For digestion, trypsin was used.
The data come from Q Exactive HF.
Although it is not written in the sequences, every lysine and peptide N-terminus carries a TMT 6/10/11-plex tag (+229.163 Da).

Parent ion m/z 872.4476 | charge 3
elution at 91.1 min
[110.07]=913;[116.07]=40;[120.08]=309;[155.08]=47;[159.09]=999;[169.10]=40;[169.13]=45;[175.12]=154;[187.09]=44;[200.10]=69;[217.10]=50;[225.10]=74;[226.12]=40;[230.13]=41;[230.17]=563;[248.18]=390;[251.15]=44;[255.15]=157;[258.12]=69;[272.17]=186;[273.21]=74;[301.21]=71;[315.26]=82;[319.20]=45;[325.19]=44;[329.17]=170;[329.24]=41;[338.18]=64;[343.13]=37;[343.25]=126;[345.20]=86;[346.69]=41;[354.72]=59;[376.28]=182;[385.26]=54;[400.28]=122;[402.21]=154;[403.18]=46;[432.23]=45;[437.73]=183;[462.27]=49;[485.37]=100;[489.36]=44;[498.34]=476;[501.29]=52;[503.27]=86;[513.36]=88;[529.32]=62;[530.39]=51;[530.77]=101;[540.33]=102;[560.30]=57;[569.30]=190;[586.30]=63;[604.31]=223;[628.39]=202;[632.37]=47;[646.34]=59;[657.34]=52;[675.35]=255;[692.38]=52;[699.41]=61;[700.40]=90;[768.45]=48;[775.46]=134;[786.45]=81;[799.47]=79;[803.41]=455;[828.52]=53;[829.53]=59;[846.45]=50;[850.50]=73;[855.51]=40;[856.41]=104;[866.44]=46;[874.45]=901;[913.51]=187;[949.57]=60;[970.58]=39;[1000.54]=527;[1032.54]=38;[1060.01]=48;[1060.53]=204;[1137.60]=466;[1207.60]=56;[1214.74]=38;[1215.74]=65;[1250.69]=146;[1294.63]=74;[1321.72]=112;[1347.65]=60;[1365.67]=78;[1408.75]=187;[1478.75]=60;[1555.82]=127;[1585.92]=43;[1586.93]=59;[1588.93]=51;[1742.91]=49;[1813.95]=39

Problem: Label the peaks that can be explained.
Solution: 175.12 [y1], 272.17 [y2], 385.26 [y3], 498.34 [y4], 700.40 [y6], 799.47 [y7], 913.51 [y8], 1000.54 [y9], 1137.60 [y10], 569.30 [y10 2+], 1250.69 [y11], 1321.72 [y12], 1408.75 [y13], 1555.82 [y14], 345.20 [b1], 432.23 [b2], 503.27 [b3], 604.31 [b4], 675.35 [b5], 803.41 [b6], 874.45 [b7], 1060.53 [b8], 1207.60 [b9], 1294.63 [b10], 1365.67 [b11], 1478.75 [b12], 255.15 [y2-NH3], 560.30 [y10-H2O 2+], 586.30 [b4-H2O], 657.34 [b5-H2O], 1347.65 [b11-H2O], 846.45 [a7], 1032.54 [a8], 200.10 [int(AQ)], 225.10 [int(HS)], 230.13 [int(AW-CO)], 251.15 [int(IH)], 258.12 [int(AW)], 338.18 [int(IHS)], 110.07 [imm. H], 120.08 [imm. F], 159.09 [imm. W], 230.17 [cleaved tag]

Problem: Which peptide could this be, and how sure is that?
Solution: DSATAQAWFSAIHSNVSDLLPR
ID confidence: confident

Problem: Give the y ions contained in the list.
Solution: y1, y2, y3, y4, y6, y7, y8, y9, y10, y11, y12, y13 and y14.

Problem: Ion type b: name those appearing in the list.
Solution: b1, b2, b3, b4, b5, b6, b7, b8, b9, b10, b11 and b12.